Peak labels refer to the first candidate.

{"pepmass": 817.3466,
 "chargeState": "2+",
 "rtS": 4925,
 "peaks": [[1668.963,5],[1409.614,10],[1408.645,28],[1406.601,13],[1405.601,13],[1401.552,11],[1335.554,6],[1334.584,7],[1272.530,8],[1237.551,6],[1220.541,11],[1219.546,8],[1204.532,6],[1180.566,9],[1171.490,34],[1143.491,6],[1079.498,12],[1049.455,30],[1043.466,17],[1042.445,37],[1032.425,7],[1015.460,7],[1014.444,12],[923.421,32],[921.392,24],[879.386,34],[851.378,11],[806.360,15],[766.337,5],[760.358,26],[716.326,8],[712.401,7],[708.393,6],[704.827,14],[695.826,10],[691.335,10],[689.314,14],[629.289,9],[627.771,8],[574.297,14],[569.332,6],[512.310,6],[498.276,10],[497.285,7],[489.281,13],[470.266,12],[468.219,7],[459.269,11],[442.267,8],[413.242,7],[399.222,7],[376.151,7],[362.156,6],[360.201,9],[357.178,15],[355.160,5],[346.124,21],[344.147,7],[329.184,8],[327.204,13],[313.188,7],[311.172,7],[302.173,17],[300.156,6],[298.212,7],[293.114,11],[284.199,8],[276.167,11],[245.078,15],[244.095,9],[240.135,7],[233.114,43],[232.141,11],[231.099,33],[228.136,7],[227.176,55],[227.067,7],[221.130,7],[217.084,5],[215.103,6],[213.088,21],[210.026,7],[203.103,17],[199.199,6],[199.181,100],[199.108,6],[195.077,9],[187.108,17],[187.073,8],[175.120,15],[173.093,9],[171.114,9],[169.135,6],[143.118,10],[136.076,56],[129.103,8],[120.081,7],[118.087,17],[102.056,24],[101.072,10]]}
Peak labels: {"imm E": 102.056, "y1": 118.087, "imm Y": 136.076, "y2-H2O": 215.103, "y2": 233.114, "y3-H2O": 344.147, "internal TED": 346.124, "y3": 362.156, "b10-H2O++": 627.771, "b5": 629.289, "b6": 716.326, "b7": 879.386, "b8": 1042.445, "a9": 1143.491, "b9": 1171.490, "b10": 1272.530, "y11": 1405.601, "y11 13C": 1406.601}
Leading candidate: LDRDESYYETEDV
P(correct): 99%
Modified residues: none
Elemental formula: C69H100N16O30
Monoisotopic mass: 1632.6791 Da
Precursor error: -0.3 ppm
Share of listed intensity explained: 25%
Order not fixed by the main ion series: L1-D2, R3-E5

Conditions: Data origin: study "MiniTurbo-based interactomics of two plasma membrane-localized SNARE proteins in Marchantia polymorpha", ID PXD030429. The sample originates from Marchantia polymorpha. The protein sample was treated with trypsin for digestion. The instrument was Q Exactive, and the fragmentation method was HCD.